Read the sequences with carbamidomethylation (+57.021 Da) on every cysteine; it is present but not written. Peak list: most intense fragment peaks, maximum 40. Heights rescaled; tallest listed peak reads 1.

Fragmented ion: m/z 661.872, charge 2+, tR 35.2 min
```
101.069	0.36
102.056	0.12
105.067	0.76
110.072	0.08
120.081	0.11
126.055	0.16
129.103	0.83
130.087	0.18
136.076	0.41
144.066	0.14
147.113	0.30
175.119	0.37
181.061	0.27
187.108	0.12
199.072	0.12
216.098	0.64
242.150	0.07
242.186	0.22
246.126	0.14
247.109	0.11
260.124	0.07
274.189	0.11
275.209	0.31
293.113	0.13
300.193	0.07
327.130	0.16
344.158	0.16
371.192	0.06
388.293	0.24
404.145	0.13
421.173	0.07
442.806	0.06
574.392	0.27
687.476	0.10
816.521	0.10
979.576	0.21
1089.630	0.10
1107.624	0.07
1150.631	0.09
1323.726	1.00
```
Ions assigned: 102.056 immonium E, 129.103 y_1-H2O+, 130.087 y_1-NH3+, 136.076 immonium Y, 147.113 y_1+, 199.072 b_2-NH3+, 216.098 b_2+, 275.209 y_2+, 300.193 int ISV, 327.130 b_3-NH3+, 344.158 b_3+, 388.293 y_3+, 421.173 int QYE, 574.392 y_5+, 687.476 y_6+, 816.521 y_7+, 979.576 y_8+, 1089.630 y_9-H2O+
Match: SQQYEISVLKK, 99%
Mods: none | Monoisotopic mass: 1321.7242 Da | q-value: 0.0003 | Order not fixed by the main ion series: S1-Q2, S7-V8

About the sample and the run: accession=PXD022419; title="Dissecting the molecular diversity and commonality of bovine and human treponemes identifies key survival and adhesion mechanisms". Sample details: organism: Treponema sp. T19; material: cell pellet. Digestion was done with trypsin. Tandem mass spectra were obtained on Q Exactive.